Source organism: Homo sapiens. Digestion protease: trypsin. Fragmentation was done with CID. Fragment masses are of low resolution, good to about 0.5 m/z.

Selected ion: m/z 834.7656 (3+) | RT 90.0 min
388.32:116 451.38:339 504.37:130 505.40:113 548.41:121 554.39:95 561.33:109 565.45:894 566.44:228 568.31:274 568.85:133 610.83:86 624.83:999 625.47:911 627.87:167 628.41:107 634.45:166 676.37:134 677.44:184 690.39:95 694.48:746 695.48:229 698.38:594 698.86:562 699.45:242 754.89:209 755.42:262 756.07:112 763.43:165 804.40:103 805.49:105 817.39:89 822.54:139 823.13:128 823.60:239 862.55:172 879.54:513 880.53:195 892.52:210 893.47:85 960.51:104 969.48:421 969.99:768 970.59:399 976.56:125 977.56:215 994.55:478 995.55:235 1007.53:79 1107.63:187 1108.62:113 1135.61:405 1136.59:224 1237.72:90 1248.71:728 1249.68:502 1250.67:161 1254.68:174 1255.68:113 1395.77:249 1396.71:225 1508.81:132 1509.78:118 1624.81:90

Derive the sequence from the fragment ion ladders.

The precursor, m/z 834.7656 with charge state 3+, has neutral mass 2501.275 Da.

y series, read from the C-terminus, beginning at water plus a proton (19.018):
y1 451.38: +432.36 = K(+304.21)
y2 565.45: +114.07 = N
y3 694.48: +129.03 = E
y4 822.54: +128.06 = Q
y5 879.54: +57.00 = G
y6 994.55: +115.01 = D
y7 1107.63: +113.08 = L/I
y8 1254.68: +147.05 = F
Last y ion to MH+: 1247.60 = residues left unassigned

b series, read from the N-terminus, beginning at a proton (1.007):
b(n) 634.45: +633.44 = residues left unassigned
b(n) 763.43: +128.98 = E
b(n) 892.52: +129.09 = E
b(n) 1007.53: +115.01 = D
b(n) 1135.61: +128.08 = Q
b(n) 1248.71: +113.10 = L/I
b(n) 1395.77: +147.06 = F
b(n) 1508.81: +113.04 = L/I

These steps get as far as <gap 633.44>EEDQLFLDGQENK(tmtpro), leaving the gaps open. L stands for leucine or isoleucine, which have the same mass.

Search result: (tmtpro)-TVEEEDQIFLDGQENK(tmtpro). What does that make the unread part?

- (tmtpro)-TVE: calculated 633.366, observed 633.44
Whole peptide: calculated 2501.278 Da, measured 2501.275.

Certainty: secure, 99%
Peaks accounted for:
y1	451.38
y2	565.45
y3	694.48
y4	822.54
y5	879.54
y6	994.55
y7	1107.63
y7^2+	554.39
y8	1254.68
y8^2+	627.87
b3	634.45
b4	763.43
b5	892.52
b6	1007.53
b7	1135.61
b8	1248.71
b8^2+	624.83
b9	1395.77
b9^2+	698.38
b10	1508.81
b10^2+	754.89
b14^2+	969.48
y2-NH3	548.41
y3-NH3	677.44
y4-NH3	805.49
y5-NH3	862.55
y6-H2O	976.56
y6-NH3	977.56
y8-NH3	1237.72
b14-H2O^2+	960.51
y2 M+1	566.44
y3 M+1	695.48
y5 M+1	880.53
b5 M+1	893.47
y6 M+1	995.55
y7 M+1	1108.62
b7 M+1	1136.59
b8 M+1	1249.68
y8 M+1	1255.68
b9 M+1	1396.71
b10 M+1	1509.78